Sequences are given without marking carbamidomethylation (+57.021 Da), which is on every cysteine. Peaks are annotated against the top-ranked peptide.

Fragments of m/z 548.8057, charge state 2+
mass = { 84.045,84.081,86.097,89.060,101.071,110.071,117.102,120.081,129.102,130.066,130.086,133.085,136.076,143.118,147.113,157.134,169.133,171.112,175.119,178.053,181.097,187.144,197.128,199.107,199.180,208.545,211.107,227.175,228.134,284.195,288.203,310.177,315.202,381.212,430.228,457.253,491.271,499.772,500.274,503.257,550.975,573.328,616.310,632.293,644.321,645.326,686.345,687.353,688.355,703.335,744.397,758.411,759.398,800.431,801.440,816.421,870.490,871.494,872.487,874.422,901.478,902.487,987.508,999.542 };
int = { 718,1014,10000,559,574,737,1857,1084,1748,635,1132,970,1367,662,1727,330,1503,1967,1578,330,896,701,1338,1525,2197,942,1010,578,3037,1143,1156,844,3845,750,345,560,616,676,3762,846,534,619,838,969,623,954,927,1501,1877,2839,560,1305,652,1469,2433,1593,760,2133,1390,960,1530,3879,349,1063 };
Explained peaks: 147.11 [y_1 +K], 310.18 [y_2 +Y], 381.21 [y_3 +A], 686.35 [y_6 +AAY], 197.13 [b_2 +VP], 129.10 [y_1-H2O], 130.09 [y_1-NH3], 169.13 [a_2], 84.08 [imm K-NH3], 86.10 [imm L/I], 136.08 [imm Y]
Peptide: VPTLAAYAYK
Confidence: secure
PTMs: none; Calculated monoisotopic mass: 1095.5964 Da; Precursor mass error: +0.4 ppm; Explained intensity: 25%; Protein's organism: Amycolatopsis mediterranei; Precursor neutral mass: 1095.597 Da

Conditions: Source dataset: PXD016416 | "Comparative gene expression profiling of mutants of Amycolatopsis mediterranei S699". Source species: Amycolatopsis mediterranei S699. The protease used was trypsin. The data come from Q Exactive.